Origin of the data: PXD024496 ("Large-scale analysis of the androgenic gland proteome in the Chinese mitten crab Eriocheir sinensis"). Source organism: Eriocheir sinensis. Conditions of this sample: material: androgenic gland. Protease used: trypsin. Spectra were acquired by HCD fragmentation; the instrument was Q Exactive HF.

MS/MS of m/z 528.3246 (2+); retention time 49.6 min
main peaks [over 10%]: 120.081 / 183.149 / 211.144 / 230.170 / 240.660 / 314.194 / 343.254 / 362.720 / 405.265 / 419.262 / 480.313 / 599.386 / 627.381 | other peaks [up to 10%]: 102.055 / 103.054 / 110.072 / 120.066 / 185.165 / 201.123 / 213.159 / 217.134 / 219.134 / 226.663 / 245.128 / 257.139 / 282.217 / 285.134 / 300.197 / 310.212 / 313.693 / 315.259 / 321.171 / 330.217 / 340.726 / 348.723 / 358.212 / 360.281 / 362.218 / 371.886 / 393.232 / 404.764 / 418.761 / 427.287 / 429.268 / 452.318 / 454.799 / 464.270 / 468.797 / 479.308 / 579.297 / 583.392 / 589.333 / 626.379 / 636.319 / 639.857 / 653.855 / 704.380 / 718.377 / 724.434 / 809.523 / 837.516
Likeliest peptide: (tmt)-IHFPLVT [98%]
Formula: C49[13C]4H83N10[15N]O11
Precursor error: -3.0 ppm
Share of listed intensity explained: 74%
Cleavages seen: 6 of 6
Termini: one end was not made by the enzyme
Fragment ions: 120.066 -> y1; 219.134 -> y2; 429.268 -> y4; 343.254 -> b1; 480.313 -> b2; 627.381 -> b3; 724.434 -> b4; 362.720 -> b4 2+; 837.516 -> b5; 419.262 -> b5 2+; 468.797 -> b6 2+; 102.055 -> y1-H2O; 201.123 -> y2-H2O; 315.259 -> a1; 452.318 -> a2; 599.386 -> a3; 809.523 -> a5; 183.149 -> int. PL-CO; 185.165 -> int. LV-CO; 211.144 -> int. PL; 213.159 -> int. LV; 217.134 -> int. FP-CO; 245.128 -> int. FP; 257.139 -> int. HF-CO; 285.134 -> int. HF; 310.212 -> int. PLV; 358.212 -> int. FPL; 110.072 -> Imm-H; 120.081 -> Imm-F; 230.170 -> tag ion